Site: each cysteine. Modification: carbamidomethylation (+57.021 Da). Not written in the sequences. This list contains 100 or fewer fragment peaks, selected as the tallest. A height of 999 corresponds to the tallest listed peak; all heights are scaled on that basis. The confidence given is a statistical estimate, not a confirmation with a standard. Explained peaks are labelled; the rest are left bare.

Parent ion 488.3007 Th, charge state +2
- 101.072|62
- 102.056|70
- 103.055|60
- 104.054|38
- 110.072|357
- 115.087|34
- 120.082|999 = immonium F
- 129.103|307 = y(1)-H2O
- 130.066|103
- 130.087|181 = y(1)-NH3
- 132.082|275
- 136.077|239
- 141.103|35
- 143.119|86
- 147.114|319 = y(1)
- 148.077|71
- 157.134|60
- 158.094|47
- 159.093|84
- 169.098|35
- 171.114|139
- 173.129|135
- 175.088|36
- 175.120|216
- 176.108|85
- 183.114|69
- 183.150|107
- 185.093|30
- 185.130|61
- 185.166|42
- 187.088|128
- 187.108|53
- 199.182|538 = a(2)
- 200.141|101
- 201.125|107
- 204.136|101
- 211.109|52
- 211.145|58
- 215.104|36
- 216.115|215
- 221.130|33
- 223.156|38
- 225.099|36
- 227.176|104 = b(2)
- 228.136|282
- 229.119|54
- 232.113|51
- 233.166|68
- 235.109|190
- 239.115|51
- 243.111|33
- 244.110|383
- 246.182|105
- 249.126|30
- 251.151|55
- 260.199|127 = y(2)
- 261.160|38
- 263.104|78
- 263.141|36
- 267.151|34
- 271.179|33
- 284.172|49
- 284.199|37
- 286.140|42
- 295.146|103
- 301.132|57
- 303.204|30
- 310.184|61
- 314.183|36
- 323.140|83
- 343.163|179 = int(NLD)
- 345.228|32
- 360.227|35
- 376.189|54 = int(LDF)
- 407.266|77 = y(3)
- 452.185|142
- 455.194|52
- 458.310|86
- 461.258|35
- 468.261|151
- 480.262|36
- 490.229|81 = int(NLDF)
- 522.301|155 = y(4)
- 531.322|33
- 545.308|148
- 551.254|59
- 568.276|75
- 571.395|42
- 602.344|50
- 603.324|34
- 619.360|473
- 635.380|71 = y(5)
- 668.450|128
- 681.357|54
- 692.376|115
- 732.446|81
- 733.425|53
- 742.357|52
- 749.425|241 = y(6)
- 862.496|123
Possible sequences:
#1 LINLDFLK - secure, 99%
Mods: none
Elemental formula: C47H78N10O12
Error: +6.9 ppm
Matched intensity: 31%
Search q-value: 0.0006
Protein match: Phosphatidylinositol-3-phosphatase (SAC1, A0A1D8PEV5)
Residues: 579-586
Protein's organism: Candida albicans
Measured neutral mass: 974.587 Da
Order not fixed by the main ion series: none

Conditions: Organism(s): Candida albicans. Sample conditions: material: isolated mitochondria; extract: FASP trypsin digest. Enzymatic digestion was performed using trypsin. Which instrument and fragmentation? LTQ Orbitrap Elite and HCD.